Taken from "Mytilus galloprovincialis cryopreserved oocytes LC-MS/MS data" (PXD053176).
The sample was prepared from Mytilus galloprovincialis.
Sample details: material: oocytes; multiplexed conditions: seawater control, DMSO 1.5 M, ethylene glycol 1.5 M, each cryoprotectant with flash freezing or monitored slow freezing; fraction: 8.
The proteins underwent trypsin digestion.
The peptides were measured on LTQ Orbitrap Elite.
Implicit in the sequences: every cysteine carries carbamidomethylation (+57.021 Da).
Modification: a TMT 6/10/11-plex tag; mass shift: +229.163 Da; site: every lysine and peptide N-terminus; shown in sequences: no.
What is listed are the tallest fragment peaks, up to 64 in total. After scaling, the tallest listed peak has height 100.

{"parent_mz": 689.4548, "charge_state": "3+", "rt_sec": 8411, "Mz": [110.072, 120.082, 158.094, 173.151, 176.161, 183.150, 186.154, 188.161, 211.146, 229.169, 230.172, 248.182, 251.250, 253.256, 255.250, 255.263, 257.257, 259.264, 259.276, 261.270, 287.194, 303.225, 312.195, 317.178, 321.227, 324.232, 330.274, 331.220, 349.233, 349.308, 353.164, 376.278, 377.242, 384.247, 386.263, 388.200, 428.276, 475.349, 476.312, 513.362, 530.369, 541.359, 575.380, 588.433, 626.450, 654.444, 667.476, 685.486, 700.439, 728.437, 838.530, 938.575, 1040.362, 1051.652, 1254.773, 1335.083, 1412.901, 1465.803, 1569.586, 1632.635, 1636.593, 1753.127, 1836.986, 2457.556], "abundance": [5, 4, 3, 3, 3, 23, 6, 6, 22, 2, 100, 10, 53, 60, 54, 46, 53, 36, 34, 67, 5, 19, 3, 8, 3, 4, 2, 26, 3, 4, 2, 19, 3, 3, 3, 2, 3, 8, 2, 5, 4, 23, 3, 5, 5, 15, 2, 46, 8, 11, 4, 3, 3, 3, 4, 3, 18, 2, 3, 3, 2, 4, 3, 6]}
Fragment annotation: 230.172 -> intact tag | 303.225 -> a1 | 324.232 -> int(PII) | 331.220 -> b1 | 376.278 -> y1 | 428.276 -> b2 | 475.349 -> y2 | 513.362 -> a3 | 541.359 -> b3 | 588.433 -> y3 | 626.450 -> a4 | 654.444 -> b4 | 667.476 -> y4-H2O | 685.486 -> y4 | 728.437 -> int(PSWK) | 838.530 -> b6 | 938.575 -> int(PSWKPL)
Candidates, best first: {"TPIIPSWKPLVK": "near certain"}
Mods: only the fixed ones | Formula: C92[13C]12H171N18[15N]3O21 | Theoretical neutral mass: 2065.3272 Da | Explained intensity: 33% | Bonds covered: 9 of 11 | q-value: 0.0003 | Measured neutral mass: 2065.343 Da